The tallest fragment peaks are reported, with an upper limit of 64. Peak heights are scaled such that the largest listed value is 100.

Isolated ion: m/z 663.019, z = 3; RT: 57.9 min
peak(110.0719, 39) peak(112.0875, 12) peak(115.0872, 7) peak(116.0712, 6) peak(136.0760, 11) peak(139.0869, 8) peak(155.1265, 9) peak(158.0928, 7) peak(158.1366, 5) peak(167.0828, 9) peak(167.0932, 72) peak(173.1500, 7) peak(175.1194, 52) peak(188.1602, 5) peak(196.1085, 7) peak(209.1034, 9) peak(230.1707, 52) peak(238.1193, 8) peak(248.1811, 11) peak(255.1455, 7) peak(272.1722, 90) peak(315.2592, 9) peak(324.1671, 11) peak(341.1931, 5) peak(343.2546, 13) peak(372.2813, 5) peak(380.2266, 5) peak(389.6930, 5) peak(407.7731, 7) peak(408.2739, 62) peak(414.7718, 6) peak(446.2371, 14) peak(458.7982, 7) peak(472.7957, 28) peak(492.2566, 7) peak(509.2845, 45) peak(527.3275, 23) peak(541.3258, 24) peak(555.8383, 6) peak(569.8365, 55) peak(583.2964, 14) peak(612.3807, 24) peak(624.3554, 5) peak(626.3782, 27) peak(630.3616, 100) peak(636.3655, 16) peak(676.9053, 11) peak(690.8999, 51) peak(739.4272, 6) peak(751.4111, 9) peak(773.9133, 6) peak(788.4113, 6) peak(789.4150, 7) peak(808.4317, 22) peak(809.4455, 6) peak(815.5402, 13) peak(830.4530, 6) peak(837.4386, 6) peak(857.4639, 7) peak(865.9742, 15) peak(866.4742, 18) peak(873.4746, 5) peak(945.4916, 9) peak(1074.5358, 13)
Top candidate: (+229.16)-LK(+229.16)DEHGLEPAS(+79.97)PR (confidence 0.99)
Modified residues: a TMT 6/10/11-plex tag on the N-terminus, a TMT 6/10/11-plex tag on K2 and phosphorylation on S11
Theoretical neutral mass: 1986.0341 Da
Intensity explained: 65%
Protein: Chromodomain-helicase-DNA-binding protein 2 (Chd2, E9PZM4)
Taxon: Mus musculus
Precursor neutral mass: 1986.035 Da
Order taken from the database: K2-D3, A10-S11
Fragment annotation: H immonium at 110.07; R-NH3 immonium at 112.09; y1-NH3 at 158.09; y1 at 175.12; tag ion at 230.17; y2-NH3 at 255.15; y2 at 272.17; a1 at 315.26; y3-H3PO4 at 341.19; b1 at 343.25; b3++ at 408.27; b4++ at 472.80; y5-H3PO4 at 509.28; b5++ at 541.33; b6++ at 569.84; b7++ at 626.38; parent-H3PO4+++ at 630.36; b8++ at 690.90; b9++ at 739.43; y7-H3PO4 at 751.41; y12-H3PO4++ at 773.91; y8-H3PO4 at 808.43; b3 at 815.54; y9-H3PO4 at 945.49; y10-H3PO4 at 1074.54

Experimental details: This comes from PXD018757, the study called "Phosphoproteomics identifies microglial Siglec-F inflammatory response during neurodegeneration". Species: Mus musculus. Sample conditions: method: TMT labelled, phosphopeptide enrichment, LC-MS/MS. Protein cleavage by trypsin. Peptides were fragmented with HCD.